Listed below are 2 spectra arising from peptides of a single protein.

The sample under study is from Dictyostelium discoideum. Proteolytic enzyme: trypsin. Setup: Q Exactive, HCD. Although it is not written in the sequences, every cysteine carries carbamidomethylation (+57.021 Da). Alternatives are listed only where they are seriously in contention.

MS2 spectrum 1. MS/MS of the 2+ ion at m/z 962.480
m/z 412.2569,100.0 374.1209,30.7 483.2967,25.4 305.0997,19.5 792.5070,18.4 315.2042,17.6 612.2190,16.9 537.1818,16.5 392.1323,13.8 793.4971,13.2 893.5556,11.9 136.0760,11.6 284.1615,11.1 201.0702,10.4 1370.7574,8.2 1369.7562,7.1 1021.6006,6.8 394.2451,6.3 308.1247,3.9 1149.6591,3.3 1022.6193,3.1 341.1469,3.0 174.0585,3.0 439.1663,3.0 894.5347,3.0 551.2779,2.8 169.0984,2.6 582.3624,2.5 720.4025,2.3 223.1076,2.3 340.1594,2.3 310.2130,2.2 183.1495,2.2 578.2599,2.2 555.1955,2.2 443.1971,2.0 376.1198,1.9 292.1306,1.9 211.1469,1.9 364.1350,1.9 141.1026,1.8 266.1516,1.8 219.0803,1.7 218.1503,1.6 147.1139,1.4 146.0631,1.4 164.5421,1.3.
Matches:
* (ac)-MMSYGYQQTPIVAPPAK	very high
Peaks accounted for:
136.0760 → Y immonium
141.1026 → int. AP-CO
146.0631 → a1
147.1139 → y1
169.0984 → int. AP
174.0585 → b1
183.1495 → int. PI-CO
201.0702 → int. MS-H2O
211.1469 → int. PI
218.1503 → y2
219.0803 → int. MS
266.1516 → int. APP
292.1306 → int. YQ
305.0997 → b2
308.1247 → int. SYG
310.2130 → int. PIV
315.2042 → y3
364.1350 → a3
374.1209 → b3-H2O
392.1323 → b3
394.2451 → y4-H2O
412.2569 → y4
439.1663 → int. MSYG
483.2967 → y5
537.1818 → b4-H2O
555.1955 → b4
582.3624 → y6
612.2190 → b5
792.5070 → y8
893.5556 → y9
1021.6006 → y10
1149.6591 → y11
1369.7562 → y13
1370.7574 → y13 iso1

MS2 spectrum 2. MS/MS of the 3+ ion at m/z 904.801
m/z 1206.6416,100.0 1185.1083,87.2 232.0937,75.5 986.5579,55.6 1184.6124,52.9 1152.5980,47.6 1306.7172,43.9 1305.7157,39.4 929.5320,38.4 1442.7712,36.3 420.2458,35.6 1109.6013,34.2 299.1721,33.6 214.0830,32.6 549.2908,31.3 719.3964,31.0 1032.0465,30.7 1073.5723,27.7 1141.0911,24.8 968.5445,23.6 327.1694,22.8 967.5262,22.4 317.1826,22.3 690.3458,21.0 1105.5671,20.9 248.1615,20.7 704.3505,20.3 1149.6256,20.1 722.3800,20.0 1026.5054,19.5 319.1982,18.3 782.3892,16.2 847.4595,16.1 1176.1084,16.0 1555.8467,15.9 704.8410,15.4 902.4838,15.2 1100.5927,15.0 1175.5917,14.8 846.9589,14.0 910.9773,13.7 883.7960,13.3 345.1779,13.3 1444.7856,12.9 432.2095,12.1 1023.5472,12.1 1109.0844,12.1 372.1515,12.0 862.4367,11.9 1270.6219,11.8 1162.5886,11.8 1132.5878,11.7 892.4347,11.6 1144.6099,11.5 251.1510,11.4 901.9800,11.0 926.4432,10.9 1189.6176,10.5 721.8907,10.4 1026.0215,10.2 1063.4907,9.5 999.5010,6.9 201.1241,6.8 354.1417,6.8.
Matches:
* SGSISAM(ox)ELQHLHVGYGPLGIETATK	very high
Peaks accounted for:
201.1241 → int. SI
214.0830 → b3-H2O
232.0937 → b3
248.1615 → y2
251.1510 → int. HL
317.1826 → a4
319.1982 → y3
327.1694 → b4-H2O
345.1779 → b4
420.2458 → y4
432.2095 → b5
549.2908 → y5
704.3505 → b13^2
719.3964 → y7
721.8907 → y14^2
782.3892 → b15^2
846.9589 → y16^2
847.4595 → y16^2 iso1
892.4347 → b17^2
901.9800 → y17-H2O^2
902.4838 → y17-NH3^2
910.9773 → y17^2
929.5320 → y9
967.5262 → y18^2
968.5445 → y10-H2O
986.5579 → y10
1023.5472 → y19-NH3^2
1026.0215 → b20^2
1032.0465 → y19^2
1073.5723 → y20-CH4SO^2
1105.5671 → y20^2
1109.0844 → y21-CH4SO^2
1132.5878 → y11-NH3
1141.0911 → y21^2
1149.6256 → y11
1175.5917 → y22-H2O^2
1176.1084 → y22-NH3^2
1184.6124 → y22^2
1185.1083 → y22^2 iso1
1189.6176 → y12-NH3
1206.6416 → y12
1270.6219 → b12
1305.7157 → y13
1306.7172 → y13 iso1
1442.7712 → y14
1555.8467 → y15

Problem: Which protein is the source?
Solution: Penta-EF hand domain-containing protein 1 (pefA, Q95YL5).

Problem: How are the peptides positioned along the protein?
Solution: MMSYGYQQTPIVAPPAK (1-17), SGSISAMELQHLHVGYGPLGIETATK (50-75).

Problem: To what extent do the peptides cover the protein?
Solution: Sequence coverage is 22% (43 of 197 residues).